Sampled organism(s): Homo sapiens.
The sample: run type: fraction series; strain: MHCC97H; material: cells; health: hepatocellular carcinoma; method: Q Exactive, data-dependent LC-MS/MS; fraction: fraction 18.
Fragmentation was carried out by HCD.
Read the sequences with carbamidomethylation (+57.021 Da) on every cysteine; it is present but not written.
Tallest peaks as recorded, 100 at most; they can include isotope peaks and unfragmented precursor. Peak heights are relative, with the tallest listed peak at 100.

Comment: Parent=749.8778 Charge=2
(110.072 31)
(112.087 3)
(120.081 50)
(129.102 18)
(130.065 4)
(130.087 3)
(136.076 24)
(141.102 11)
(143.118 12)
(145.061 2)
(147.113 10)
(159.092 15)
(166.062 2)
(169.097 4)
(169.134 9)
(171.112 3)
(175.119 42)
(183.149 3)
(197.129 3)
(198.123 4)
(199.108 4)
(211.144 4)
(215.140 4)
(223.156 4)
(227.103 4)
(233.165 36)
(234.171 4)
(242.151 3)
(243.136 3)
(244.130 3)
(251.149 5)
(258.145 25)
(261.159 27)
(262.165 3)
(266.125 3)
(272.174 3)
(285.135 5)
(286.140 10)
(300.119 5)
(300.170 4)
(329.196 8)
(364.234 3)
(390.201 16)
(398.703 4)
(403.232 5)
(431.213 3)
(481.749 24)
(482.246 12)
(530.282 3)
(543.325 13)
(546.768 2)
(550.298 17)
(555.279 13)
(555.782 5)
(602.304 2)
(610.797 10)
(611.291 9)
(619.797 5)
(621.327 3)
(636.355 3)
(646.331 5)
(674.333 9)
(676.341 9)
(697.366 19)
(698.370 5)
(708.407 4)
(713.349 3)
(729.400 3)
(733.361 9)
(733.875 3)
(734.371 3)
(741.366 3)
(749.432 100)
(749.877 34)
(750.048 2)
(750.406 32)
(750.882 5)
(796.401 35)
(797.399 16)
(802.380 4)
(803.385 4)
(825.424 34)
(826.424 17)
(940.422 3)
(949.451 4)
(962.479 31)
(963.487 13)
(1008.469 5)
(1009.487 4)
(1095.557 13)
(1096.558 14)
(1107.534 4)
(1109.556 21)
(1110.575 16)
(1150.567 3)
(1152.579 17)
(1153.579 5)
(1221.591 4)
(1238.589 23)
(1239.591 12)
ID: FLEFHQFFLDR - firm, 99%
PTMs: none
Calculated mass: 1497.7405 Da
Precursor mass error: +0.4 ppm
Intensity explained: 50%
Bond coverage: 9 of 10
Protein: Rho guanine nucleotide exchange factor 12 (ARHGEF12, Q9NZN5)
Measured neutral mass: 1497.741 Da
Residues the ladder does not order: L9-D10
Fragment annotation: 175.12 -> y1 | 403.23 -> y3 | 550.30 -> y4 | 697.37 -> y5 | 825.42 -> y6 | 962.48 -> y7 | 481.75 -> y7 2+ | 1109.56 -> y8 | 555.28 -> y8 2+ | 1238.59 -> y9 | 619.80 -> y9 2+ | 676.34 -> y10 2+ | 261.16 -> b2 | 390.20 -> b3 | 674.33 -> b5 | 802.38 -> b6 | 949.45 -> b7 | 546.77 -> y8-NH3 2+ | 610.80 -> y9-H2O 2+ | 611.29 -> y9-NH3 2+ | 233.17 -> a2 | 646.33 -> a5 | 741.37 -> p-NH3 2+ | 749.88 -> p 2+ | 266.13 -> internal HQ | 285.14 -> internal FH | 110.07 -> immonium H | 112.09 -> immonium R-NH3 | 120.08 -> immonium F | 262.17 -> b2 isotope | 482.25 -> y7 2+ isotope | 555.78 -> y8 2+ isotope | 698.37 -> y5 isotope | 803.39 -> b6 isotope | 826.42 -> y6 isotope | 963.49 -> y7 isotope | 1239.59 -> y9 isotope